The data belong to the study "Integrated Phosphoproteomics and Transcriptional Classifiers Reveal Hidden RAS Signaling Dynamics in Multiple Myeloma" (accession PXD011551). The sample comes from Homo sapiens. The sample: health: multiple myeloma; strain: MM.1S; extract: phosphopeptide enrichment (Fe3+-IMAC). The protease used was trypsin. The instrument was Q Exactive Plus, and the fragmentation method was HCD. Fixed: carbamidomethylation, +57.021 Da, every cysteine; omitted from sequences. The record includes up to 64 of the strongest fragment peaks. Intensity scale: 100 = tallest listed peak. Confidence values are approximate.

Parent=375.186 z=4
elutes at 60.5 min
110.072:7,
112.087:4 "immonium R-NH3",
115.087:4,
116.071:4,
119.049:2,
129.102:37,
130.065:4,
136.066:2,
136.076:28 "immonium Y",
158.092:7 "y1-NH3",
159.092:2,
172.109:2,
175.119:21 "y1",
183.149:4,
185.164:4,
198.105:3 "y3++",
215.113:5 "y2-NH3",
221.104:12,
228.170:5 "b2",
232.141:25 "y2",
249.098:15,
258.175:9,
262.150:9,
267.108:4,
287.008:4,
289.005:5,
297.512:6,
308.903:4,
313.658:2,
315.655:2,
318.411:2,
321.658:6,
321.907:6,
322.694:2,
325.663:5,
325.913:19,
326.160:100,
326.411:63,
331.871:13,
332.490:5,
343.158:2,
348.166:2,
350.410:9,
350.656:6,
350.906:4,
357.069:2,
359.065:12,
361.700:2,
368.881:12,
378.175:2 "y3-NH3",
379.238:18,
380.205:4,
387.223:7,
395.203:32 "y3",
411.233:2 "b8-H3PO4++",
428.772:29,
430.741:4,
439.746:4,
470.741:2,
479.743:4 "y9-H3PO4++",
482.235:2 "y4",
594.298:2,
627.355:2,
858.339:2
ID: VKVDGPRS(ph)PSYGR - firm, 98%
Modifications: phosphorylation on S8 | Formula: C61H101N20O22P | Calculated mass: 1496.7137 Da | Explained intensity: 22% | Cleavages seen: 5 of 12 | From protein: Serine/arginine-rich splicing factor 1 (SRSF1, Q07955) | Species: Homo sapiens